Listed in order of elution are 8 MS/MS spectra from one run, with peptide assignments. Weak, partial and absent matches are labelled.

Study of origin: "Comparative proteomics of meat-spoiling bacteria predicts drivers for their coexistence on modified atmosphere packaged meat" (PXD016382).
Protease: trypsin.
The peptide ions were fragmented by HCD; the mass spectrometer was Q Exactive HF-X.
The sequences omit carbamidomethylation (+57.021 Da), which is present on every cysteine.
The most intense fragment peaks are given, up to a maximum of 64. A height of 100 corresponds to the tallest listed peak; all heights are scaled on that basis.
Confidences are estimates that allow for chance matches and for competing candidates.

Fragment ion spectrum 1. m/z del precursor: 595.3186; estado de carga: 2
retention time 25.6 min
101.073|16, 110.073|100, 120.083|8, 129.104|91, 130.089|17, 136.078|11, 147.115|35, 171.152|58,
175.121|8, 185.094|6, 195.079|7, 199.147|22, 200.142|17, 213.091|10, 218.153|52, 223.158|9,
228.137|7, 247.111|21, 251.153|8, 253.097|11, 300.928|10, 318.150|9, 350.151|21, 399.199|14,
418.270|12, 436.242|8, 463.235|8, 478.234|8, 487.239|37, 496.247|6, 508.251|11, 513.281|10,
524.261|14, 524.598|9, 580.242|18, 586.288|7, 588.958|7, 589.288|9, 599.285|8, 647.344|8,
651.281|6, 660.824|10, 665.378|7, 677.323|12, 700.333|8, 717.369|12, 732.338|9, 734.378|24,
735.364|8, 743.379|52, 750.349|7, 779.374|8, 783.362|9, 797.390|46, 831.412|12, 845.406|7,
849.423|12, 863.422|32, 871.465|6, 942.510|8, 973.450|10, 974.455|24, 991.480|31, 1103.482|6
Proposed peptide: VVQESNDGTIK
Confidence: fairly high, 90%
Modifications: none | Chemical formula: C49H84N14O20 | Monoisotopic mass: 1188.5986 Da | Mass error: +20.2 ppm | Protein match: Probable dual-specificity RNA methyltransferase RlmN (rlmN, A0AAW9K3E4) | Observed mass: 1188.623 Da
Fragment matches: 101.073 is Imm-Q | 129.104 is y1-H2O | 130.089 is y1-NH3 | 147.115 is y1 | 171.152 is a2 | 199.147 is b2 | 418.270 is y4 | 487.239 is y9-H2O(2+) | 496.247 is y9(2+) | 647.344 is y6 | 734.378 is y7 | 845.406 is y8-H2O | 863.422 is y8 | 974.455 is y9-NH3 | 991.480 is y9

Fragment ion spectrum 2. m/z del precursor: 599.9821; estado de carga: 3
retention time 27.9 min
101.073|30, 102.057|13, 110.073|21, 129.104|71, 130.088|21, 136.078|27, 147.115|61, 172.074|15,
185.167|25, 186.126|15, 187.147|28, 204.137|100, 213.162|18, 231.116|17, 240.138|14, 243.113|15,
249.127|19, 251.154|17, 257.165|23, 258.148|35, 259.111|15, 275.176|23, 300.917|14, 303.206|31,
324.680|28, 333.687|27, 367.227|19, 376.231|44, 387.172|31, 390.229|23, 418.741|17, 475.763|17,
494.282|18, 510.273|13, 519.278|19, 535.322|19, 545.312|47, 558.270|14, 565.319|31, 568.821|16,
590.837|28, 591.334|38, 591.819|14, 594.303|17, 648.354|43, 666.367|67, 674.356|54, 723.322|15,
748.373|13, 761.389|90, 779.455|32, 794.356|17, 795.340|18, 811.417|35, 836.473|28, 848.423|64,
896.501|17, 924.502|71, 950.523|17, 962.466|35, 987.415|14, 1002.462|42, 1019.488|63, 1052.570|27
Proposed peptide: KDHLATIGNSSENQVGK
Confidence: high, 99%
Modifications: none | Chemical formula: C74H124N24O28 | Monoisotopic mass: 1796.9017 Da | Mass error: +12.7 ppm | Protein match: AI-2E family transporter (RAK27_07510, A0AAW9JPD7) | Observed mass: 1796.924 Da
Fragment matches: 101.073 is Imm-Q | 102.057 is Imm-E | 110.073 is Imm-H | 129.104 is y1-H2O | 130.088 is y1-NH3 | 147.115 is y1 | 172.074 is internal-GN | 186.126 is y2-H2O | 204.137 is y2 | 243.113 is internal-NQ | 251.154 is internal-HL | 303.206 is y3 | 324.680 is b6-H2O(2+) | 333.687 is b6(2+) | 390.229 is b7(2+) | 418.741 is b8(2+) | 475.763 is b9(2+) | 494.282 is b4 | 510.273 is b10-H2O(2+) | 519.278 is b10(2+) | 545.312 is y5 | 565.319 is b5 | 594.303 is parent-NH3(3+) | 648.354 is b6-H2O | 666.367 is b6 | 674.356 is y6 | 748.373 is b14(2+) | 761.389 is y7 | 779.455 is b7 | 836.473 is b8 | 848.423 is y8 | 950.523 is b9 | 962.466 is y9 | 1002.462 is y10-NH3 | 1019.488 is y10

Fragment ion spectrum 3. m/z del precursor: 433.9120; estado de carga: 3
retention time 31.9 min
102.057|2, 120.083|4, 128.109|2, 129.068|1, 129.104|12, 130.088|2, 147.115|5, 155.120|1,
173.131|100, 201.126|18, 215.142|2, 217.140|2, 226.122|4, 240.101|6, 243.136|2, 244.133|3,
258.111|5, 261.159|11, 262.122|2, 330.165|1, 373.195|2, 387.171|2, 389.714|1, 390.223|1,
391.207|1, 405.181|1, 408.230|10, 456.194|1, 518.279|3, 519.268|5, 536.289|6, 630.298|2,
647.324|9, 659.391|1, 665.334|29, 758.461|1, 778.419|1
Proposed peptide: NGEIQVGEVAKR
Confidence: low, 60%
Lower-ranked matches: something else (low, 40%)
Observed mass: 1298.714 Da
Fragment matches: 659.391 is y6 | 758.461 is y7

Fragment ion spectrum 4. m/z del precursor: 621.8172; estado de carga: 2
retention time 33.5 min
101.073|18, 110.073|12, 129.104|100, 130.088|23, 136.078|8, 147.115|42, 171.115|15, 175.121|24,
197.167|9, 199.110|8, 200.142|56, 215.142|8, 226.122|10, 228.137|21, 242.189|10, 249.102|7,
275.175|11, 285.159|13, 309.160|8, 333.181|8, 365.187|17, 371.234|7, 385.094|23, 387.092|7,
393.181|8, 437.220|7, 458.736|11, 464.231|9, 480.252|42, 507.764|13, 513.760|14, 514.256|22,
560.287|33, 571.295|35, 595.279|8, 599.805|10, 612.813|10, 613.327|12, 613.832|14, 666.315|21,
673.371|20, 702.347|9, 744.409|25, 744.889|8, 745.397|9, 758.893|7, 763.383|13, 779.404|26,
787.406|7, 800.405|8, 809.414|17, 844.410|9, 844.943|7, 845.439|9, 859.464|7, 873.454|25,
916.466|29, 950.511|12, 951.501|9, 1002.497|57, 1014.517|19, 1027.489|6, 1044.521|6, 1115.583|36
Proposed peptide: TPQHLADFGEK
Confidence: high, 99%
Modifications: none | Chemical formula: C55H83N15O18 | Monoisotopic mass: 1241.6041 Da | Mass error: +12.7 ppm | Protein match: HpcH/HpaI aldolase/citrate lyase family protein (RAK27_13175, A0AAW9JWD8) | Observed mass: 1241.620 Da
Fragment matches: 101.073 is Imm-Q | 110.073 is Imm-H | 129.104 is y1-H2O | 130.088 is y1-NH3 | 147.115 is y1 | 171.115 is a2 | 199.110 is b2 | 309.160 is b3-H2O | 333.181 is y3 | 437.220 is internal-HLAD | 458.736 is y8(2+) | 464.231 is b4 | 480.252 is y4 | 513.760 is y9-H2O(2+) | 514.256 is y9-NH3(2+) | 560.287 is b5-NH3 | 571.295 is y10(2+) | 595.279 is y5 | 612.813 is parent-H2O(2+) | 666.315 is y6 | 763.383 is b7 | 779.404 is y7 | 916.466 is y8 | 1027.489 is y9-NH3 | 1044.521 is y9
Likely co-fragmented peptide: KLEEALGVNDR (2+), giving 175.121 is y1 | 242.189 is b2 | 371.234 is b3 | 673.371 is y6 | 744.409 is y7 | 873.454 is y8 | 1002.497 is y9 | 1115.583 is y10

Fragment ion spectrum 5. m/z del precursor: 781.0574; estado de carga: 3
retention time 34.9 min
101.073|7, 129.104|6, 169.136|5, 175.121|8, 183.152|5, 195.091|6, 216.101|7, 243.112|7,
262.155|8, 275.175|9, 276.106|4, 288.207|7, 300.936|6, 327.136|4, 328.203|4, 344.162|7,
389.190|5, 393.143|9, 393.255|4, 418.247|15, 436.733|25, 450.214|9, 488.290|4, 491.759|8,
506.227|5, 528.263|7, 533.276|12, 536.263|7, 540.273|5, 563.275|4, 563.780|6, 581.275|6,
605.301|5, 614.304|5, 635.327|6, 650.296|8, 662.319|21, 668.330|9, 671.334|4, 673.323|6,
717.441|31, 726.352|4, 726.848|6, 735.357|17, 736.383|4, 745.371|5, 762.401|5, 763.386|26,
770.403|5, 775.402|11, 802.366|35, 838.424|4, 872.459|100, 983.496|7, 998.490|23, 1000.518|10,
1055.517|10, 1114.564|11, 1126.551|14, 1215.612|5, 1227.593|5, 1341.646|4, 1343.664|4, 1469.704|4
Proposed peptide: KAQDTEEPVGATNQPIEDGVSR
Confidence: high, 99%
Modifications: none | Chemical formula: C96H157N29O39 | Monoisotopic mass: 2340.1193 Da | Mass error: +13.2 ppm | Protein match: NADH:flavin oxidoreductase/NADH oxidase (RAK27_05740, A0AAW9K340) | Observed mass: 2340.150 Da
Fragment matches: 101.073 is Imm-Q | 175.121 is y1 | 216.101 is internal-TN | 243.112 is internal-NQ | 262.155 is y2 | 328.203 is b3 | 344.162 is internal-TNQ | 418.247 is y4 | 436.733 is y8(2+) | 450.214 is b8(2+) | 491.759 is y9-H2O(2+) | 528.263 is b10(2+) | 533.276 is y5 | 563.780 is b11(2+) | 605.301 is b12-H2O(2+) | 614.304 is b12(2+) | 662.319 is y6 | 671.334 is b13(2+) | 673.323 is b6 | 726.352 is b14-H2O(2+) | 726.848 is b14-NH3(2+) | 735.357 is b14(2+) | 770.403 is y15(2+) | 775.402 is y7 | 802.366 is b7 | 872.459 is y8 | 983.496 is y9-NH3 | 998.490 is b9 | 1000.518 is y9 | 1055.517 is b10 | 1114.564 is y10 | 1126.551 is b11 | 1215.612 is y11 | 1227.593 is b12 | 1341.646 is b13 | 1343.664 is y13 | 1469.704 is b14

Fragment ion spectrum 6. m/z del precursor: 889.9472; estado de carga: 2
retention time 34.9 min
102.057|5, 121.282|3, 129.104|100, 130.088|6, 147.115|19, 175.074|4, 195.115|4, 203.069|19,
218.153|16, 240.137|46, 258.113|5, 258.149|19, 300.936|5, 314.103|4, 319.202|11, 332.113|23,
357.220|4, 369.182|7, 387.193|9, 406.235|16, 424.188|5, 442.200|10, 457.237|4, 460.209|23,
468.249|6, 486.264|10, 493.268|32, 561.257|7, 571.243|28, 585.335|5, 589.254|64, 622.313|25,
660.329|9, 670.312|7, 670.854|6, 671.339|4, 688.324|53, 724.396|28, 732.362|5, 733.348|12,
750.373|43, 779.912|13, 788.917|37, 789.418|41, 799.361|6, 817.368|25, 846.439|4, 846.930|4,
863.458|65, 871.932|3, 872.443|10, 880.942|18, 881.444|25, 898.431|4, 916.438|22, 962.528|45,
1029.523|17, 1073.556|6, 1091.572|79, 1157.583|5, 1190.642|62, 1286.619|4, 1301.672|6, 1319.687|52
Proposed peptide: SDEKEVEVIQESSTAK
Confidence: high, 99%
Modifications: none | Chemical formula: C73H123N19O32 | Monoisotopic mass: 1777.8582 Da | Mass error: +12.2 ppm | Protein match: YutD family protein (RAK27_00070, A0AAW9JXW3) | Observed mass: 1777.880 Da
Fragment matches: 102.057 is Imm-E | 129.104 is y1-H2O | 130.088 is y1-NH3 | 147.115 is y1 | 175.074 is a2 | 203.069 is b2 | 218.153 is y2 | 240.137 is internal-EK-H2O | 258.113 is internal-QE | 258.149 is internal-EK | 314.103 is b3-H2O | 319.202 is y3 | 332.113 is b3 | 357.220 is internal-KEV | 369.182 is internal-EKE-H2O | 387.193 is internal-EKE | 406.235 is y4 | 442.200 is b4-H2O | 457.237 is internal-EVEV | 460.209 is b4 | 486.264 is internal-EKEV | 493.268 is y5 | 561.257 is a5 | 571.243 is b5-H2O | 589.254 is b5 | 622.313 is y6 | 660.329 is a6 | 670.312 is b6-H2O | 688.324 is b6 | 724.396 is y13(2+) | 732.362 is y7-H2O | 733.348 is y7-NH3 | 750.373 is y7 | 779.912 is y14-H2O(2+) | 788.917 is y14(2+) | 789.418 is y14(2+) isotope | 799.361 is b7-H2O | 817.368 is b7 | 846.439 is y15(2+) | 863.458 is y8 | 880.942 is parent-H2O(2+) | 881.444 is parent-H2O(2+) isotope | 898.431 is b8-H2O | 916.438 is b8 | 962.528 is y9 | 1029.523 is b9 | 1073.556 is y10-H2O | 1091.572 is y10 | 1157.583 is b10 | 1190.642 is y11 | 1286.619 is b11 | 1301.672 is y12-H2O | 1319.687 is y12

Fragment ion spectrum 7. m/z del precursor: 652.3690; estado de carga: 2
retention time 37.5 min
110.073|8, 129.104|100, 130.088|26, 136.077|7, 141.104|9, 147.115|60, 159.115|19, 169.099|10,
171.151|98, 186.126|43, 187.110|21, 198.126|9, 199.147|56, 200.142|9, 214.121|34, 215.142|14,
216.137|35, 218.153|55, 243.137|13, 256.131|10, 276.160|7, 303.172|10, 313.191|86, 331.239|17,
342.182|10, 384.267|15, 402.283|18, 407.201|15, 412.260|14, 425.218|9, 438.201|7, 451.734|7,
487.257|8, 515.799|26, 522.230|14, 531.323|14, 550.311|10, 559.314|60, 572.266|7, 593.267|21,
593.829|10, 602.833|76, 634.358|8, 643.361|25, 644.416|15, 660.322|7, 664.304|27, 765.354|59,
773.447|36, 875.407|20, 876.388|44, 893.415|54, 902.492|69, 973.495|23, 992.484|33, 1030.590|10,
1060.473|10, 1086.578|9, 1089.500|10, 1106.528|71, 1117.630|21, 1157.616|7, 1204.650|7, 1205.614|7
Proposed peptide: VSSKEEIEALAK
Confidence: high, 99%
Modifications: none | Chemical formula: C56H98N14O21 | Monoisotopic mass: 1302.7031 Da | Mass error: +15.6 ppm | Observed mass: 1302.723 Da
Fragment matches: 129.104 is y1-H2O | 130.088 is y1-NH3 | 147.115 is y1 | 159.115 is a2 | 169.099 is b2-H2O | 187.110 is b2 | 200.142 is y2-H2O | 218.153 is y2 | 256.131 is b3-H2O | 303.172 is internal-SSK | 331.239 is y3 | 384.267 is y4-H2O | 402.283 is y4 | 451.734 is b8(2+) | 487.257 is b9(2+) | 515.799 is y9(2+) | 531.323 is y5 | 550.311 is y10-H2O(2+) | 559.314 is y10(2+) | 593.829 is y11-H2O(2+) | 602.833 is y11(2+) | 643.361 is parent-H2O(2+) | 644.416 is y6 | 660.322 is b6 | 773.447 is y7 | 902.492 is y8 | 973.495 is b9 | 1030.590 is y9 | 1086.578 is b10 | 1117.630 is y10 | 1157.616 is b11 | 1204.650 is y11

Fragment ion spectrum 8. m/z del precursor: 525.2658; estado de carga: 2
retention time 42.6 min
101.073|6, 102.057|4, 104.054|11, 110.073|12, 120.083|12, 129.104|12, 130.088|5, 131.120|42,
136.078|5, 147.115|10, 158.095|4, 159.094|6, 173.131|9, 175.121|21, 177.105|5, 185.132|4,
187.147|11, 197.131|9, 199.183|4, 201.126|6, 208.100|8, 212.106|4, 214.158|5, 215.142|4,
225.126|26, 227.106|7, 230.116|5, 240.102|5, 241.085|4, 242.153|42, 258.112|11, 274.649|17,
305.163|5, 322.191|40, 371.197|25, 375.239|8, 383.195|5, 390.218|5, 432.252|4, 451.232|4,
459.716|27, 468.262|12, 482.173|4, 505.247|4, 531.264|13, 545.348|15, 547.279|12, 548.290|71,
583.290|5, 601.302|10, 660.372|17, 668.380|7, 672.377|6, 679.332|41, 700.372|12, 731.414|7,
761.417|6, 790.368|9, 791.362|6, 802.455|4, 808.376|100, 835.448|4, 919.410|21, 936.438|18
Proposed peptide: IQEMPEFR
Confidence: high, 99%
Modifications: none | Chemical formula: C46H72N12O14S | Monoisotopic mass: 1048.5012 Da | Mass error: +15.1 ppm | Protein match: Histidine phosphatase family protein (RAK27_00685, A0AAW9JUK8) | Observed mass: 1048.517 Da
Fragment matches: 101.073 is Imm-Q | 102.057 is Imm-E | 104.054 is Imm-M | 120.083 is Imm-F | 158.095 is y1-NH3 | 175.121 is y1 | 214.158 is a2 | 225.126 is b2-NH3 | 227.106 is internal-PE | 230.116 is internal-QE-CO | 240.102 is internal-QE-H2O | 242.153 is b2 | 258.112 is internal-QE | 274.649 is y4(2+) | 305.163 is y2-NH3 | 322.191 is y2 | 371.197 is b3 | 451.232 is y3 | 459.716 is y7-H2O(2+) | 531.264 is y4-NH3 | 548.290 is y4 | 679.332 is y5 | 790.368 is y6-H2O | 808.376 is y6 | 919.410 is y7-NH3 | 936.438 is y7